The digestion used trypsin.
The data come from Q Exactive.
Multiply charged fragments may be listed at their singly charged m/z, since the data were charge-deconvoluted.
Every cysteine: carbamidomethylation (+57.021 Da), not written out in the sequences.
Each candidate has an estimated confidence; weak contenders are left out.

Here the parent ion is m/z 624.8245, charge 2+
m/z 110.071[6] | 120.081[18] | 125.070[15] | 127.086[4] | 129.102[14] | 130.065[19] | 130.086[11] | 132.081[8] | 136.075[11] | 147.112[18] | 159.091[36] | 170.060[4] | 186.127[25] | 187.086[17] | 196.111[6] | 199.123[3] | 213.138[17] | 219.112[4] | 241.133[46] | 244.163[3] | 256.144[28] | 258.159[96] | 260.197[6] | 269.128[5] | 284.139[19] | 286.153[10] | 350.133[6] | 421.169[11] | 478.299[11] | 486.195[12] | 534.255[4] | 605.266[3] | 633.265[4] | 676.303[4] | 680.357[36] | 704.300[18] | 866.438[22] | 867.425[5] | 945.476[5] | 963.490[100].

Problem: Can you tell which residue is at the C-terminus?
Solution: It is lysine (K).

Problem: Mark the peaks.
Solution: 120.081: imm F | 129.102: y1-H2O | 130.086: y1-NH3 | 147.112: y1 | 159.091: imm W | 219.112: int FA | 256.144: int PW-CO | 258.159: a2 | 260.197: y2 | 284.139: int PW | 286.153: b2 | 350.133: int SDF | 421.169: int SDFA | 478.299: y4 | 486.195: int PWSD | 633.265: int PWSDF | 680.357: y6 | 704.300: int PWSDFA | 866.438: y7 | 945.476: y8-H2O | 963.490: y8

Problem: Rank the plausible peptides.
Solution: WVPWSDFAIK
Confidence in the match: 0.99

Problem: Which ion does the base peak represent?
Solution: The peak at m/z 963.490 is the ion y8, which here means the last 8 residues (PWSDFAIK), charge 1+.

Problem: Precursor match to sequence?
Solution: Theoretical m/z = 624.8242, thus error = +0.4 ppm.